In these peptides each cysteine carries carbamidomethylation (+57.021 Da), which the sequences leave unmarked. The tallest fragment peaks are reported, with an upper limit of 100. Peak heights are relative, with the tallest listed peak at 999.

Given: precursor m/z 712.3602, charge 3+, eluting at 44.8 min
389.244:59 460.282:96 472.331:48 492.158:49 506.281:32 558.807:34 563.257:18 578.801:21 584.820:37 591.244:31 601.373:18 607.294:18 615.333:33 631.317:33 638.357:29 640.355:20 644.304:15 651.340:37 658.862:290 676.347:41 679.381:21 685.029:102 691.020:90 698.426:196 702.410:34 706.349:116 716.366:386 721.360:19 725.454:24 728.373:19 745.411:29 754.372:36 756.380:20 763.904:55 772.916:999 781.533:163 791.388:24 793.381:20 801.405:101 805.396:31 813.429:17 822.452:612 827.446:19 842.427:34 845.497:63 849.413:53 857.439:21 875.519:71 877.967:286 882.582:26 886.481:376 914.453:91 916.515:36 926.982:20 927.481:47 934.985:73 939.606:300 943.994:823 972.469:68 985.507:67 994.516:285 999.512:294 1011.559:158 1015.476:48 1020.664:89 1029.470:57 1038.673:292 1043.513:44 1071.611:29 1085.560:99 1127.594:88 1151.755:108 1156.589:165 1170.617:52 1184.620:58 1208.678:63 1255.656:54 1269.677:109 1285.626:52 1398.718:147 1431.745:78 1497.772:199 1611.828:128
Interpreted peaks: 389.244 y3 +LEK; 460.282 y4 +A; 702.410 y6 +LE; 558.807 y9²⁺ +REE; 615.333 y10²⁺ +I; 658.862 y11²⁺ +S; 1431.745 y12 +D; 716.366 y12²⁺; 772.916 y13²⁺ +L; 822.452 y14²⁺ +V; 886.481 y15²⁺ +Q; 943.994 y16²⁺ +D; 994.516 y17²⁺ +T; 591.244 b5; 813.429 y7-H2O; 763.904 y13-H2O²⁺; 877.967 y15-NH3²⁺; 934.985 y16-H2O²⁺; 985.507 y17-H2O²⁺; 644.304 b11-NH3²⁺; 563.257 a5; 706.349 p-H2O³⁺
Matches:
1. M(+15.99)TDQVLDSIREELEALEK [high]
Mods: oxidation on M1 | Chemical formula: C89H151N23O35S | Calculated monoisotopic mass: 2134.0464 Da | Stretches of unproven order: R10-E12, L13-E14, L16-K18
Likely co-fragmented peptide: SWIVGTPLGIIIR, charge 2, m/z 712.94; its peaks: 781.533 y7; 882.582 y8; 939.606 y9; 1038.673 y10; 1151.755 y11

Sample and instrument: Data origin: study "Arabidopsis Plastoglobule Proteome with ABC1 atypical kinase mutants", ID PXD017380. Material from Arabidopsis thaliana was analysed. Experimental condition: strain: Col-0; time: 2.5 weeks growth; medium: soil, 16 hour photoperiod. Proteins were proteolysed with trypsin. MS used: Q Exactive.